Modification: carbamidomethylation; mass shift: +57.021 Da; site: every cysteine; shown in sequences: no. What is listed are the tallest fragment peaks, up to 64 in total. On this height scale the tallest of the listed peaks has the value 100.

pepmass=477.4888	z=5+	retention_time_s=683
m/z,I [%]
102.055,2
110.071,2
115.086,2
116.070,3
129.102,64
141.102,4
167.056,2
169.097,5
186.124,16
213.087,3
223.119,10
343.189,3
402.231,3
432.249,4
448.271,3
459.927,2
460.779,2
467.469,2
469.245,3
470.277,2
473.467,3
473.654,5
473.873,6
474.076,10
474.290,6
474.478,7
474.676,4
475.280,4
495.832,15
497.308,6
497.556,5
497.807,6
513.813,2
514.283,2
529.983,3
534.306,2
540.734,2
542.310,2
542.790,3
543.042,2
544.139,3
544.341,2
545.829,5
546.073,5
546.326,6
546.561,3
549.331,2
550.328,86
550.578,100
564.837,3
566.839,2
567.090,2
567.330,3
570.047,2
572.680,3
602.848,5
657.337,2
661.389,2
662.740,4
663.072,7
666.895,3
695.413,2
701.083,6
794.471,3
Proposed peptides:
- GKPDAAKKGVVKAEKSKKKKEE | highly likely, 90%
Formula: C104H187N31O32; Theoretical neutral mass: 2382.3958 Da; Intensity explained: 15%; Backbone bonds with an ion: 10 of 21; Protein: High mobility group protein B1 (HMGB1, P09429); Species: Homo sapiens; Neutral mass: 2382.408 Da; Residues the ladder does not order: G1-K2, A6-K7, G9-V11, E14-K17, K18-E22
What each peak is:
102.055: imm(E)
169.097: b2-NH3
186.124: b2
402.231: y10³⁺
469.245: b5
474.076: parent-NH3⁵⁺
529.983: y14³⁺
567.330: y9²⁺
572.680: y15³⁺
602.848: y10²⁺
661.389: y5
662.740: y18³⁺
663.072: y18³⁺ 13C
666.895: y11²⁺
701.083: y19³⁺
794.471: y14²⁺

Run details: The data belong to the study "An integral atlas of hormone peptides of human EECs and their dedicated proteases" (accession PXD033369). The sample was obtained from Homo sapiens. Experimental condition: genotype: CPE knockout. The experiment did not involve protease digestion of the sample. Acquisition was done on Orbitrap Exploris 480.